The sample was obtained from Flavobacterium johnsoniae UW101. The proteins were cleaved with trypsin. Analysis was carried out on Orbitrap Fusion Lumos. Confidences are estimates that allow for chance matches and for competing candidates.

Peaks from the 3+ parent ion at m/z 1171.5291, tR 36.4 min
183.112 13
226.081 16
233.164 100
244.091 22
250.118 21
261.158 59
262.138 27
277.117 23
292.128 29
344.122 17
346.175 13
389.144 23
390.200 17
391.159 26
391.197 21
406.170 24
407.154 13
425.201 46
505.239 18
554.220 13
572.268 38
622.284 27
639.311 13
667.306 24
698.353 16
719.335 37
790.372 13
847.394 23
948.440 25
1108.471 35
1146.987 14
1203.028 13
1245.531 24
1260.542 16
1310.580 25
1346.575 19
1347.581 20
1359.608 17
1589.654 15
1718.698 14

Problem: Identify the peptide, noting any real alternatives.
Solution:
1) LFENYQVVDLNTETKENETHC(+57.02)TGAFFYDK - 0.99

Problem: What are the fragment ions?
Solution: int(EN-H2O) = 226.081; a2 = 233.164; int(EN) = 244.091; b2 = 261.158; y2 = 262.138; int(FE) = 277.117; int(YQ) = 292.128; int(ENY-H2O) = 389.144; b3 = 390.200; int(FEN) = 391.159; int(YQV) = 391.197; int(NYQ) = 406.170; int(ENY) = 407.154; y3 = 425.201; int(NYQV) = 505.239; int(FENY) = 554.220; y4 = 572.268; a5 = 639.311; b5 = 667.306; y5 = 719.335; y6 = 790.372; y7 = 847.394; y8 = 948.440; y9 = 1108.471; y20++ = 1203.028; y10 = 1245.531; y21++ = 1260.542; y11 = 1346.575; y11 M+1 = 1347.581; y23++ = 1359.608; y13 = 1589.654; y14 = 1718.698

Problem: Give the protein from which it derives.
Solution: L-aspartate oxidase (Fjoh_4056, A5FCK2), residues 151 to 179.

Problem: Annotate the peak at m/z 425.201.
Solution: m/z 425.201 is due to y3, that is, the last 3 residues (YDK), charge 1+.

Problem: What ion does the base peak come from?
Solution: The ion observed at m/z 233.164 is a2. It represents the first 2 residues (LF), charge 1+, minus CO.

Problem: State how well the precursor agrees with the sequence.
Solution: Using the theoretical m/z of 1171.5365, one obtains an error of -6.4 ppm.